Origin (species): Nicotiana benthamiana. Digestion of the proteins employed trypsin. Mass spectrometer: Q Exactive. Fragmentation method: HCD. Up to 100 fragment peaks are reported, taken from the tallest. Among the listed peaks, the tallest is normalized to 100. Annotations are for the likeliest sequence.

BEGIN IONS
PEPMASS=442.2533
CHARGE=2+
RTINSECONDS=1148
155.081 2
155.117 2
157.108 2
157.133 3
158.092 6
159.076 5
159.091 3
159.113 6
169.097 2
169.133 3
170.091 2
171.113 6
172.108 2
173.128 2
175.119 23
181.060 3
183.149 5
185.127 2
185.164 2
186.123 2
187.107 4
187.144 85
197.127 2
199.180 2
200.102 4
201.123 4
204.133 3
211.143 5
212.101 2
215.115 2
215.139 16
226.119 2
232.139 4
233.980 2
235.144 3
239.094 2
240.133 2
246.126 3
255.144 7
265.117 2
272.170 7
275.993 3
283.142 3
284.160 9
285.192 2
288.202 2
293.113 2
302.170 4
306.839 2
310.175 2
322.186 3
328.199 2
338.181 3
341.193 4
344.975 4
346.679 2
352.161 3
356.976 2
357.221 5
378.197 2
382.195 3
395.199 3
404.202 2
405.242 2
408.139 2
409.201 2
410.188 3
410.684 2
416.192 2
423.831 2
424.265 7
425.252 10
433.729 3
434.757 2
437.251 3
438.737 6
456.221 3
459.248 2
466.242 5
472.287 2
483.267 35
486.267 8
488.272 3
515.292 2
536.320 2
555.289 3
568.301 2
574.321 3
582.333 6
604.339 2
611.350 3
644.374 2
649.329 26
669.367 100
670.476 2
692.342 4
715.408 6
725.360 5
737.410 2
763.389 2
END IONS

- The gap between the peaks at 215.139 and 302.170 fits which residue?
  The residue matching the gap of 87.031 is serine (S), residue mass 87.032.

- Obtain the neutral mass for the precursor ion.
  882.492 Da, where the mass equals 2 times (m/z − 1.00728).

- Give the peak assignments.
  y1 +R 175.12; y2 +P 272.17; y4 +PN 483.27; y5 +V 582.33; y6 +S 669.37; b2 +TI 215.14; b3 +S 302.17; y1-H2O 157.11; y1-NH3 158.09; y2-NH3 255.14; y4-NH3 466.24; b2-H2O 197.13; b3-H2O 284.16; a2 187.14; internal SV-CO 159.11; internal SV-H2O 169.10; internal IS-CO 173.13; internal SV 187.11; internal IS 201.12; internal PN 212.10

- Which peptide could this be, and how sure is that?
  1. TISVPNPR	very high

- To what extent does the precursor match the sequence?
  With a calculated m/z of 442.2534, the error comes to -0.3 ppm.

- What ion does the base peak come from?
  The peak at m/z 669.367 is the ion y6, which here means the last 6 residues (SVPNPR), charge 1+.